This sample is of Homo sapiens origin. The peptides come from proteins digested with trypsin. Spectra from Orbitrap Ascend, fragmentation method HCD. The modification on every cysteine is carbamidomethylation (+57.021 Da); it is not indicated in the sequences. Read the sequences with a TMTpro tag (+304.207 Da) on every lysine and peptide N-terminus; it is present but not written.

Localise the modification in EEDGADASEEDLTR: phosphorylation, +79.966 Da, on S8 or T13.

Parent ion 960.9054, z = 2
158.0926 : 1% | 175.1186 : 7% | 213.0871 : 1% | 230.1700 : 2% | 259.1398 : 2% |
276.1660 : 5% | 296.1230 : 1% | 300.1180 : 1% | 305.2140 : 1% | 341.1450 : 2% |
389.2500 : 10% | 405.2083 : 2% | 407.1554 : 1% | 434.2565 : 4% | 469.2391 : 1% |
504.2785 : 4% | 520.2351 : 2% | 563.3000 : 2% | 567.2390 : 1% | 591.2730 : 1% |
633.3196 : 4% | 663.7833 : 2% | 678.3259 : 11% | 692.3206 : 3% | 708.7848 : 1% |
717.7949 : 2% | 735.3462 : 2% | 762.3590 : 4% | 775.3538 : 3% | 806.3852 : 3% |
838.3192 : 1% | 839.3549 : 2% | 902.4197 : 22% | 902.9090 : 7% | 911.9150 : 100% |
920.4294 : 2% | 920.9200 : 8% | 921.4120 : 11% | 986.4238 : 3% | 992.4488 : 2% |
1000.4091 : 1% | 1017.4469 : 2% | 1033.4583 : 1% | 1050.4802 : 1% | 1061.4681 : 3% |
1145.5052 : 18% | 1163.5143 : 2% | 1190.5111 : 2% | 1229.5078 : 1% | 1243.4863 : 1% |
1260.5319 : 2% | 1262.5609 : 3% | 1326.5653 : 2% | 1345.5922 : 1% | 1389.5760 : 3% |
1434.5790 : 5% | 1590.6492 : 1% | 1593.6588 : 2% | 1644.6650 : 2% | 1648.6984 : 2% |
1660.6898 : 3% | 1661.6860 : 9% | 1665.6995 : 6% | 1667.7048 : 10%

It is S8, and not T13, that fits y2 at 276.1660, y3 at 389.2500 and y5 at 633.3196. The modification is assigned to S8: EEDGADAS[+79.9663]EEDLTR.

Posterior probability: 0.99
Peak assignments: 158.0926 [y1-NH3], 175.1186 [y1], 259.1398 [y2-NH3], 276.1660 [y2], 305.2140 [cleaved tag], 389.2500 [y3], 434.2565 [b1], 504.2785 [y4], 563.3000 [b2], 633.3196 [y5], 678.3259 [b3], 735.3462 [b4], 762.3590 [y6], 806.3852 [b5], 902.4197 [y8-H3PO4], 911.9150 [precursor-H3PO4 2+], 921.4120 [b6], 992.4488 [b7], 1017.4469 [y9-H3PO4], 1061.4681 [b8-H3PO4], 1145.5052 [y11-H3PO4], 1190.5111 [b9-H3PO4], 1243.4863 [y11], 1260.5319 [y12-H3PO4], 1389.5760 [y13-H3PO4], 1434.5790 [b11-H3PO4], 1648.6984 [b13-H3PO4]